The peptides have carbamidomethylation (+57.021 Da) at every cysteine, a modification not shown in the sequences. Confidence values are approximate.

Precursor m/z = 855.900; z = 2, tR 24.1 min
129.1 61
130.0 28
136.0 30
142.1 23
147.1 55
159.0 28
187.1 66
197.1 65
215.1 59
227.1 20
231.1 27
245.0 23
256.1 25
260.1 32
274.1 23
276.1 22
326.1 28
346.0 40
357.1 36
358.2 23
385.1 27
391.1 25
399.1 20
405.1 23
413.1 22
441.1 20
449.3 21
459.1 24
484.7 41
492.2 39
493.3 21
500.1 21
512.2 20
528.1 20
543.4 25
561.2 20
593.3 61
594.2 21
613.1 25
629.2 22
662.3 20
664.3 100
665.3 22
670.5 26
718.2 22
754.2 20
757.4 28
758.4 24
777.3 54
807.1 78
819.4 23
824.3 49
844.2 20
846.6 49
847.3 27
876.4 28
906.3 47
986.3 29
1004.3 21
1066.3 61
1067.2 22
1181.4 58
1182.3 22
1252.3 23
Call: LTEDADCEIATTMLK 99%
PTMs: only the fixed ones | Formula: C70H119N17O28S2 | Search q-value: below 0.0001 | Observed mass: 1709.785 Da
Ions assigned:
m/z 147.1: y1
m/z 260.1: y2
m/z 391.1: y3
m/z 492.2: y4
m/z 593.3: y5
m/z 664.3: y6
m/z 777.3: y7
m/z 906.3: y8
m/z 1066.3: y9
m/z 1181.4: y10
m/z 1252.3: y11
m/z 215.1: b2
m/z 459.1: b4
m/z 129.1: y1-H2O
m/z 197.1: b2-H2O
m/z 326.1: b3-H2O
m/z 441.1: b4-H2O
m/z 512.2: b5-H2O
m/z 187.1: a2
m/z 846.6: parent-H2O^2
m/z 594.2: y5 iso1
m/z 665.3: y6 iso1
m/z 1067.2: y9 iso1
m/z 1182.3: y10 iso1

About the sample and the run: The study covers Drosophila melanogaster and Homo sapiens. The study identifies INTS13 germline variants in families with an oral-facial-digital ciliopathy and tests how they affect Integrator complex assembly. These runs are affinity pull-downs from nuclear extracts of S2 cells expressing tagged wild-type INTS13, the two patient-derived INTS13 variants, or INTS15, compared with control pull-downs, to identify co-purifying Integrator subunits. Recorded for this sample: strain: S2. Protein cleavage by trypsin. Spectra from Orbitrap Fusion. Fragments were measured at unit resolution, so match them within 0.5 m/z.